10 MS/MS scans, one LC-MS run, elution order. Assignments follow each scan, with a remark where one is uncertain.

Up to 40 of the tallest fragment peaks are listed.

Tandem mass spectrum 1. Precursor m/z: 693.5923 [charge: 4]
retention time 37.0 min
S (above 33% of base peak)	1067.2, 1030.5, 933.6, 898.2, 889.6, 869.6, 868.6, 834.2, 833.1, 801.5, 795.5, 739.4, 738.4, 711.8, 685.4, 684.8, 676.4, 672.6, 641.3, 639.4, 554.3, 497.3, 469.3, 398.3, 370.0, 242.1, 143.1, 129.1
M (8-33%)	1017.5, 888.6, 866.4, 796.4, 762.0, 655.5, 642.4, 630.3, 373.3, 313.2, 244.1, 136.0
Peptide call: GIP[Oxidation]GAVGAP[Oxidation]GPAGASGDRGEAGAAGPSGPAGPR
Match confidence: speculative, 35%
Alternative assignments: -
Fragment assignments: y_8^2+ at 370.0; y_7 at 641.3; y_8 at 738.4; y_21^2+ at 898.2; y_6 at 554.3; y_9 at 795.5; y_22^2+ at 933.6; y_5 at 497.3; y_25^2+ at 1067.2; y_8 isotope at 739.4; y_9^2+ at 398.3; y_25^3+ at 711.8; b_8 at 639.4; a_2 at 143.1; b_21^2+ at 889.6; b_25^2+ at 1017.5; y_7 isotope at 642.4; y_10 at 866.4; y_9 isotope at 796.4; a_4 at 313.2; y_17^2+ at 762.0

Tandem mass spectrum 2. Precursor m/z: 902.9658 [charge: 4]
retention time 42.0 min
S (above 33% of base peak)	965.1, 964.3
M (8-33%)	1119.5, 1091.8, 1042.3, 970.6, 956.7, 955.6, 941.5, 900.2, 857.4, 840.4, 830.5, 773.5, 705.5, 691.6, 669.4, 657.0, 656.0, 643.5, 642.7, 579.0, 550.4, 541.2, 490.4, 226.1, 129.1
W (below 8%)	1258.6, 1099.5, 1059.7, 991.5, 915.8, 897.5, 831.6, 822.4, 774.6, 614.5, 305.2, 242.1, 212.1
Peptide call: no confident match

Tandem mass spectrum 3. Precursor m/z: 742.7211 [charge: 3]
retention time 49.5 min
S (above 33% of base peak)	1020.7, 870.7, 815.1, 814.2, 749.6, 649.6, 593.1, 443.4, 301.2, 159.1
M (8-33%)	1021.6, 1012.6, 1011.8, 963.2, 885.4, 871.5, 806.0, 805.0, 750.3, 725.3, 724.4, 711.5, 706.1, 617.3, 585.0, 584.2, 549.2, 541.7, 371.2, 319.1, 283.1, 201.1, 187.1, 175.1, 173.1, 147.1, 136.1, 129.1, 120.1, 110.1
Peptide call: SVN[Deamidated]GQIESLISPDGSRKNPAR
Match confidence: good, 85%
Alternative assignments: SVNGQ[Deamidated]IESLISPDGSRKNPAR, speculative, 10%
Fragment assignments for the first candidate: y_15^2+ at 814.2; y_14^2+ at 749.6; y_8^2+ at 443.4; a_2 at 159.1; y_16^2+ at 870.7; y_19^2+ at 1020.7; y_12^2+ at 649.6; y_11^2+ at 593.1; y_18^2+ at 963.2; y_15-H2O^2+ at 805.0; y_1 at 175.1; y_13^2+ at 706.1; y_10^2+ at 549.2; y_8 at 885.4; b_2 at 187.1; y_6-NH3 at 724.4; y_6^2+ at 371.2

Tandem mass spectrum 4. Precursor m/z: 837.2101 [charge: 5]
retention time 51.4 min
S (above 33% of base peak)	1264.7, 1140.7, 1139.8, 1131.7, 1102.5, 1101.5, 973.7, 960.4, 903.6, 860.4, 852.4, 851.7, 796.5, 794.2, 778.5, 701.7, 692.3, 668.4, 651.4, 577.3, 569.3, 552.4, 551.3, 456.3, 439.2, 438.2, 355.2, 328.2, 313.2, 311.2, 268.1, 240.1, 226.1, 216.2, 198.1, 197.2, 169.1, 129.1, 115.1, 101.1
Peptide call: QAQQIVQPQSPVAVSQSKPGC[Carbamidomethyl]FDN[Deamidated]GKHYQINQQWER
Match confidence: fair, 80%
Alternative assignments: -
Fragment assignments: y_18^2+ at 1139.8; b_4-NH3 at 439.2; b_3 at 328.2; b_4 at 456.3; y_8 at 1101.5; y_7 or b_27^3+ at 973.7; y_6 at 860.4; b_5 at 569.3; b_4-H2O at 438.2; y_8 isotope at 1102.5; y_9 at 1264.7; b_5-H2O or y_8^2+ at 551.3; y_24^3+ at 960.4; a_1 at 101.1; b_6 at 668.4; b_7-H2O at 778.5; b_7 at 796.5; y_22^3+ at 903.6; b_6-NH3 at 651.4

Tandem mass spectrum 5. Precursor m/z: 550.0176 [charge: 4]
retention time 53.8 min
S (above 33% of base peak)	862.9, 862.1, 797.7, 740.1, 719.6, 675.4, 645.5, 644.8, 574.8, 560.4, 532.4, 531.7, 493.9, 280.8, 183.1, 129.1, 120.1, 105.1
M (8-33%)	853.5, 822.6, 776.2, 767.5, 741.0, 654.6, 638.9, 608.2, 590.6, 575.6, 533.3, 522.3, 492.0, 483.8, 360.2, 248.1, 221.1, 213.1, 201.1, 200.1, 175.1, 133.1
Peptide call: SC[Carbamidomethyl]QVEN[Deamidated]GRVIAC[Carbamidomethyl]FDSLKGR
Match confidence: good, 95%
Alternative assignments: -
Fragment assignments: y_15^2+ at 862.1; y_14^2+ at 797.7; y_13^3+ at 493.9; y_13^2+ at 740.1; y_5 at 560.4; y_6 at 675.4; y_5^2+ at 280.8; F immonium at 120.1; b_11^2+ or y_16^3+ at 608.2; y_7 at 822.6; b_2 at 248.1; y_3 or b_6^2+ at 360.2; y_1 at 175.1; y_8^2+ at 492.0

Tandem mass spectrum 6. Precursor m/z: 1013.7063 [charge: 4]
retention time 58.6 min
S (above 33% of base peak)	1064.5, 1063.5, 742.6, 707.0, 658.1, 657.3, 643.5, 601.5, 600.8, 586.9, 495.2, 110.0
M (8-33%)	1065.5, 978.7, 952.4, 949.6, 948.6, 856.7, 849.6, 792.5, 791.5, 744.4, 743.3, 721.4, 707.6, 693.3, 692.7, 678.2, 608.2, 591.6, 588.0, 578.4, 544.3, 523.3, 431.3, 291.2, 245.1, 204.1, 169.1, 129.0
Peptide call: C[Pyro-carbamidomethyl]GSGPVHISGQHLVAVEEDAESEDEDEEDVKLLGM[Oxidation]SGK
Match confidence: speculative, 35%
Alternative assignments: -
Fragment assignments: b_12^2+ at 600.8; H immonium at 110.0; y_10 or b_11 at 1063.5; b_15^2+ at 742.6; b_13^2+ at 657.3; b_14^2+ at 707.0; y_5 at 495.2; y_6 at 608.2; b_7 at 678.2; y_1-H2O at 129.0; b_19^2+ at 978.7; b_17^2+ at 856.7; b_8 or b_23^3+ at 791.5; y_8 at 849.6; y_7 at 721.4; y_2 at 204.1; y_9 at 948.6; y_3 at 291.2; b_6-H2O or b_11-H2O^2+ at 523.3

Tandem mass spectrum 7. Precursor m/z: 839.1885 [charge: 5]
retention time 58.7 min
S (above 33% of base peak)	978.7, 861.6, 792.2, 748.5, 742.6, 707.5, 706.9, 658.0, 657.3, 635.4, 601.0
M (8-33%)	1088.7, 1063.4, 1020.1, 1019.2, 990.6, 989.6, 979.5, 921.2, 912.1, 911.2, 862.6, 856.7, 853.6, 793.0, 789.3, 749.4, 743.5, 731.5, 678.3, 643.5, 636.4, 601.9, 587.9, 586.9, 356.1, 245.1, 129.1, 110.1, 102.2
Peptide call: C[Pyro-carbamidomethyl]GSGPVHISGQHLVAVEEDAESEDEDEEDVKLLGMSGKR
Match confidence: fair, 65%
Alternative assignments: -
Fragment assignments: b_15^2+ at 742.6; b_12^2+ at 601.0; y_6 at 635.4; y_8 at 861.6; b_19^2+ at 978.7; b_14^2+ at 706.9; b_16^2+ at 792.2; y_7 at 748.5; b_13^2+ at 657.3; y_16^2+ or b_26^3+ at 911.2; b_17^2+ at 856.7; y_9 at 989.6; H immonium at 110.1; b_11 at 1063.4; y_18^2+ at 1019.2; y_8 isotope at 862.6; y_6 isotope at 636.4; y_10 at 1088.7; b_18^2+ at 921.2; y_15^2+ at 853.6; y_7 isotope at 749.4; b_7 at 678.3; y_9 isotope at 990.6

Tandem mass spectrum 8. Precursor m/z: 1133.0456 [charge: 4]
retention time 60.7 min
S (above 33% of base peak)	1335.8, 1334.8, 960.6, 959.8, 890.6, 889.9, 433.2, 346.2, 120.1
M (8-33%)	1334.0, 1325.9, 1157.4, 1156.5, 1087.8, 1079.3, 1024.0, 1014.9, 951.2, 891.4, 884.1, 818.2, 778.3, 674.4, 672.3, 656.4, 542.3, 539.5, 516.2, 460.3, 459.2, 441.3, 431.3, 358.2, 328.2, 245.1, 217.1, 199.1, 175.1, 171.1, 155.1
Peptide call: TPFITNPGYDTEN[Deamidated]GIQLPGTTHQQPSVGQQMIFEEHGFRR
Match confidence: speculative, 20%
Alternative assignments: TPFITNPGYDTENGIQLPGTTHQQPSVGQ[Deamidated]QMIFEEHGFRR, speculative, 20%; TPFITNPGYDTENGIQLPGTTHQQPSVGQQ[Deamidated]MIFEEHGFRR, speculative, 20%; TPFITNPGYDTENGIQLPGTTHQQ[Deamidated]PSVGQQMIFEEHGFRR, speculative, 15%
Fragment assignments for the first candidate: y_16^2+ at 959.8; b_3 at 346.2; F immonium at 120.1; y_23^3+ at 889.9; b_4 at 459.2; b_3-H2O at 328.2; y_18^2+ at 1087.8; b_6-H2O at 656.4; b_2 at 199.1; a_2 at 171.1; y_13^2+ at 818.2; a_4 at 431.3; b_6 at 674.4; y_5 at 672.3; y_23^2+ at 1334.0; y_1 at 175.1; y_8^2+ at 539.5; b_5-H2O at 542.3; b_4-H2O at 441.3

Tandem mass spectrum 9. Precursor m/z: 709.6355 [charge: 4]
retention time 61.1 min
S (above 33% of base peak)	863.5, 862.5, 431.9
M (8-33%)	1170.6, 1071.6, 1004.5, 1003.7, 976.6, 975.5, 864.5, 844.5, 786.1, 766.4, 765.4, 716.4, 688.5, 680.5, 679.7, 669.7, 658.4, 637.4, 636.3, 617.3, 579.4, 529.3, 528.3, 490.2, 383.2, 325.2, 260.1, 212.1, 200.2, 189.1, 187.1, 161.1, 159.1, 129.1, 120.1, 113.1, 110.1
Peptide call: GMAQSVVNLSVHGPPTVSVLPEGPVHVK
Match confidence: good, 90%
Alternative assignments: -
Fragment assignments: y_8 at 862.5; y_8 isotope at 863.5; y_8^2+ at 431.9; y_6 at 636.3; b_2 at 189.1; y_3 at 383.2; a_2 at 161.1; y_9 at 975.5; y_18^3+ at 617.3; y_7 at 765.4; y_8-H2O at 844.5; y_9 isotope at 976.6; H immonium at 110.1; y_5 at 579.4; y_1-H2O at 129.1; y_7 isotope at 766.4; b_3 at 260.1

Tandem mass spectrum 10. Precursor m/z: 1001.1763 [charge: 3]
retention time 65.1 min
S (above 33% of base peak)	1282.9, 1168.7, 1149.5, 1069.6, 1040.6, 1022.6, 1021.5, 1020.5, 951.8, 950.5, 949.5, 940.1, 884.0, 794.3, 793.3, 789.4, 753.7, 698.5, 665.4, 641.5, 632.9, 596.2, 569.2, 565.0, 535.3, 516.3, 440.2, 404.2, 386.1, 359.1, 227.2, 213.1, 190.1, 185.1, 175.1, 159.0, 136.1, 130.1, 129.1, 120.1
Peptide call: KLDVLEGENAVLLVETQEAGVQGC[Carbamidomethyl]WSR isolated at M+1
Match confidence: good, 90%
Alternative assignments: -
Fragment assignments: y_6 at 793.3; y_8 at 949.5; y_9 at 1020.5; y_8 isotope at 950.5; y_5 at 665.4; b_12^2+ at 641.5; y_10 at 1149.5; b_10 at 1069.6; y_9 isotope at 1021.5; b_11 or b_22^2+ at 1168.7; y_6 isotope at 794.3; b_6 at 698.5; y_1 at 175.1; W immonium at 159.0; b_10^2+ at 535.3

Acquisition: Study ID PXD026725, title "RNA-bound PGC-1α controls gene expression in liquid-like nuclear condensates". The sample was prepared from Mus musculus. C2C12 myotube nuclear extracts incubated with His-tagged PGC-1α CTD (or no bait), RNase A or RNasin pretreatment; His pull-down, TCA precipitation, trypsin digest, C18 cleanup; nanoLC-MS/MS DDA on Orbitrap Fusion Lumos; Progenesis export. The peptides result from digestion with trypsin. Fragment m/z values are accurate only to about 0.5.